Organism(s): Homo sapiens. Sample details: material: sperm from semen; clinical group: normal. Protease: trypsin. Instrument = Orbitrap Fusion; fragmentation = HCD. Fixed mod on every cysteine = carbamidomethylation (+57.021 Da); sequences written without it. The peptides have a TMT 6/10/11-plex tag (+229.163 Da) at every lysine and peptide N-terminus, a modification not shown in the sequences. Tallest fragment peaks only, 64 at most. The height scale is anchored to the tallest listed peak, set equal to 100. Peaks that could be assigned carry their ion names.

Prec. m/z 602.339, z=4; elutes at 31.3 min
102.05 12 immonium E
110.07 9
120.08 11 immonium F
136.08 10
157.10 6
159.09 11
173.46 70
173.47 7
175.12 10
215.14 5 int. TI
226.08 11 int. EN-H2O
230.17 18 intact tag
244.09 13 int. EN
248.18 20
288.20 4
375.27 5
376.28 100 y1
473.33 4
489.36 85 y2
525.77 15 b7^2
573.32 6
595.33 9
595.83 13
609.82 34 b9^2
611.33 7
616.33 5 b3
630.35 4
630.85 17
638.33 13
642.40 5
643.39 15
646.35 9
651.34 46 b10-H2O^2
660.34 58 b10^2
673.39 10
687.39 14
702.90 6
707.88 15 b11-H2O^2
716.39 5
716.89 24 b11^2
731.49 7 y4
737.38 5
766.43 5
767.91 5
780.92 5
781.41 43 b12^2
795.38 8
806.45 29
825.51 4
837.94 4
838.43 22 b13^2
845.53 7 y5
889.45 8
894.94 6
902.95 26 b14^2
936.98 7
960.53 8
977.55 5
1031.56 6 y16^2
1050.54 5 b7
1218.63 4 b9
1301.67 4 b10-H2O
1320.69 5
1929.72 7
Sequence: DRDVTFSPATIENELIK (0.99)
Chemical formula: C101[13C]8H178N24[15N]2O34 | Calculated monoisotopic mass: 2405.3208 Da | Cleavages seen: 11 of 16 | Order not shown by the fragments: R2-D3, V4-S7, P8-A9